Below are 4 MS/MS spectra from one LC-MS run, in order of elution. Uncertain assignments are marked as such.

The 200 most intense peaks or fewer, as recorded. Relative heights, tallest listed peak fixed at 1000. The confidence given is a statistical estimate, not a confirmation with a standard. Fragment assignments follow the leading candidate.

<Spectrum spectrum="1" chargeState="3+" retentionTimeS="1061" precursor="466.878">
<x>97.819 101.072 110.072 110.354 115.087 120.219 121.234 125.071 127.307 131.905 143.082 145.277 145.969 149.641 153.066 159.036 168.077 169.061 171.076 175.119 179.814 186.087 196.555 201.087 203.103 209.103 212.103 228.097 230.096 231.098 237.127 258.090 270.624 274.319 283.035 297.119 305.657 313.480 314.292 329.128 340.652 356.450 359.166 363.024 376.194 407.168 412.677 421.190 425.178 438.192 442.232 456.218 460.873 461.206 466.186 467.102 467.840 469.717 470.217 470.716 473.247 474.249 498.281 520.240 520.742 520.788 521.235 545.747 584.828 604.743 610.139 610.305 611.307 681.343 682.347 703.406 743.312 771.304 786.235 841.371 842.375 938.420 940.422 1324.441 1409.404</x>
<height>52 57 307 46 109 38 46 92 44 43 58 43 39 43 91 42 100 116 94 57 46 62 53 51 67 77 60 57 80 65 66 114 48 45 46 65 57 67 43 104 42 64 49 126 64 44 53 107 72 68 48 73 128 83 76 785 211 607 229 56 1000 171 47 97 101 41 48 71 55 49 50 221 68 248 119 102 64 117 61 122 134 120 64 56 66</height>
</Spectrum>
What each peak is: 175.119 = y1 +R, 376.194 = y3 +NS, 473.247 = y4 +P, 237.127 = y4++, 610.305 = y5 +H, 305.657 = y5++, 681.343 = y6 +A, 841.371 = y7 +C[+57.0215], 421.190 = y7++, 938.420 = y8 +P, 469.717 = y8++, 520.240 = y9++ +T, 186.087 = b2 +QG, 359.166 = y3-NH3, 456.218 = y4-NH3, 412.677 = y7-NH3++, 168.077 = b2-H2O, 169.061 = b2-NH3, 771.304 = b8-H2O, 101.072 = a1, 460.873 = precursor-H2O+++, 209.103 = int. AH, 212.103 = int. PN, 230.096 = int. PC[+57.0215]-CO, 258.090 = int. PC[+57.0215], 329.128 = int. PC[+57.0215]A, 466.186 = int. PC[+57.0215]AH, 110.072 = H immonium, 461.206 = precursor-H2O+++ isotope, 470.217 = y8++ isotope, 470.716 = y8++ 2nd isotope, 474.249 = y4 isotope, 520.742 = y9++ isotope, 611.307 = y5 isotope, 682.347 = y6 isotope
Likeliest peptide: QGSSTPC[+57.0215]AHPNSR
Match probability: 99%
Alternatives: none in contention
Modified residues: carbamidomethylation on C7 | Measured neutral mass: 1397.612 Da | Residues the ladder does not order: Q1-G2, N11-S12

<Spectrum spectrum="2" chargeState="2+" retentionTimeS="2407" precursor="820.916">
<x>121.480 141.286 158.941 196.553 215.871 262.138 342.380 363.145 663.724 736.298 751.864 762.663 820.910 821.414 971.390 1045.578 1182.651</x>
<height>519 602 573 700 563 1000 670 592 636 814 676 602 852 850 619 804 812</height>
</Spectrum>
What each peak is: 262.138 = y2 +DK, 1045.578 = y9, 1182.651 = y10 +H
Likeliest peptide: NQSEHTQVQTLLDK
Match probability: 60%
Alternatives: something unlisted, 40%
Measured neutral mass: 1639.817 Da

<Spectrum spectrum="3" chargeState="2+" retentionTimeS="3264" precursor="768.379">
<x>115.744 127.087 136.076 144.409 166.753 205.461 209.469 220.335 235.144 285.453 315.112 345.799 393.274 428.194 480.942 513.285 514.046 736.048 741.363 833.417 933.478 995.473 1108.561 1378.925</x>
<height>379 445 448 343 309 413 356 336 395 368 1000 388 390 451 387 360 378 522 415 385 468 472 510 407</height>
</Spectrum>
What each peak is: 995.473 = y9, 1108.561 = y10 +I, 315.112 = b3 +GPC[+57.0215], 428.194 = b4 +I, 127.087 = a2, 136.076 = Y immonium
Likeliest peptide: GPC[+57.0215]IIYNQDAGVTK
Match probability: 60%
Alternatives: something unlisted, 40%
Measured neutral mass: 1534.743 Da

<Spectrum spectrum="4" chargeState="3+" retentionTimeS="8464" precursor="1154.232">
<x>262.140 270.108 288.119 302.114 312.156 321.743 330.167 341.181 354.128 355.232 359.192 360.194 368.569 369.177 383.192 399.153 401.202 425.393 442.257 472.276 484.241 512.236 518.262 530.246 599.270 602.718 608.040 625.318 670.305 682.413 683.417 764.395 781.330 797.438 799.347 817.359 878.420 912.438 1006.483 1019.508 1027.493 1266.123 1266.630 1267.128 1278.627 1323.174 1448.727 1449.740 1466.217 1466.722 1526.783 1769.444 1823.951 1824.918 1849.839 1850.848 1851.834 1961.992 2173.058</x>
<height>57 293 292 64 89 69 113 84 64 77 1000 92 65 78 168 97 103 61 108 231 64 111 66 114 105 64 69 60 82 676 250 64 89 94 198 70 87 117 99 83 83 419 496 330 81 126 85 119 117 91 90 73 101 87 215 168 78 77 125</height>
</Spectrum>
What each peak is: 262.140 = y2 +DK, 359.192 = y3 +P, 472.276 = y4 +L, 682.413 = y6 +PI, 797.438 = y7 +D, 1823.951 = y17, 1266.123 = y23++, 1466.217 = y27++, 288.119 = b3 +AES, 401.202 = b4 +L, 530.246 = b5 +E, 817.359 = b8 +GTE, 1027.493 = b10 +IP, 341.181 = y3-H2O, 270.108 = b3-H2O, 383.192 = b4-H2O, 512.236 = b5-H2O, 670.305 = b7-H2O, 799.347 = b8-H2O, 912.438 = b9-H2O, 312.156 = int. ESL-H2O, 330.167 = int. ESL, 360.194 = y3 isotope, 683.417 = y6 isotope, 1266.630 = y23++ isotope, 1267.128 = y23++ 2nd isotope, 1466.722 = y27++ isotope
Likeliest peptide: AESLEGTEIPAELC[+57.0215]HGIQGTLNLDDDPILPDK
Match probability: 90%
Alternatives: none in contention
Modified residues: carbamidomethylation on C14 | Measured neutral mass: 3459.674 Da | Residues the ladder does not order: A1-S3, G6-E8, A11-H15, G16-D25, P27-I28, D31-K32

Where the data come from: Species of origin: Sparus aurata. Sample conditions: material: liver; trial: net handling; time: 45 days. Peptides were generated by digestion with trypsin. Source instrument: Q Exactive.